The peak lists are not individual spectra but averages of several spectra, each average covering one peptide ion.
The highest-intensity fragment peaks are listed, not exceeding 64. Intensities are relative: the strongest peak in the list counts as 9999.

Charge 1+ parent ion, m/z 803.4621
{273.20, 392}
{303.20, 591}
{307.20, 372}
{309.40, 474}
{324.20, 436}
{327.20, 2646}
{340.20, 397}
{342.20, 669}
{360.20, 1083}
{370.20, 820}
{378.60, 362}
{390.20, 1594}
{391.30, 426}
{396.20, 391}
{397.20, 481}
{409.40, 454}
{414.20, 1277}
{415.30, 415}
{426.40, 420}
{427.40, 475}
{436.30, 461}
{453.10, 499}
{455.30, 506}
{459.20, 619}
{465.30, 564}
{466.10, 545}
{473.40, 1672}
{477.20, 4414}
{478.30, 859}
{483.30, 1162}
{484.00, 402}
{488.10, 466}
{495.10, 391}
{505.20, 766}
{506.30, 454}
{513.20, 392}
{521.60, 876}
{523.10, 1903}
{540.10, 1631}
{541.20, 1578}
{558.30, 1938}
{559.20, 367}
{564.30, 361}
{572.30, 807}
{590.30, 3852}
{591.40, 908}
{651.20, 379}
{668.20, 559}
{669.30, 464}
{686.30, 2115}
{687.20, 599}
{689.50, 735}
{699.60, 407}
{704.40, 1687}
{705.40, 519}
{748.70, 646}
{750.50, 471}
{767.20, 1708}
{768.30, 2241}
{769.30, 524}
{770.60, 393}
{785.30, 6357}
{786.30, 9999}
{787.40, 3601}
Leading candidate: NVLSSGKV
Assignment confidence: confident
Bonds covered: 5 of 7
Residues the ladder does not order: N1-V2, S5-G6
Interpreted peaks:
390.20,y4
477.20,y5
590.30,y6
327.20,b3
414.20,b4
558.30,b6
686.30,b7
572.30,y6-H2O
483.30,b5-H2O
785.30,prec-H2O
391.30,y4 iso1
415.30,b4 iso1
478.30,y5 iso1
559.20,b6 iso1
591.40,y6 iso1
687.20,b7 iso1

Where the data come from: Taxon: Escherichia coli. For these spectra the fragmentation method was CID. Expect fragment mass errors of up to 0.5 m/z.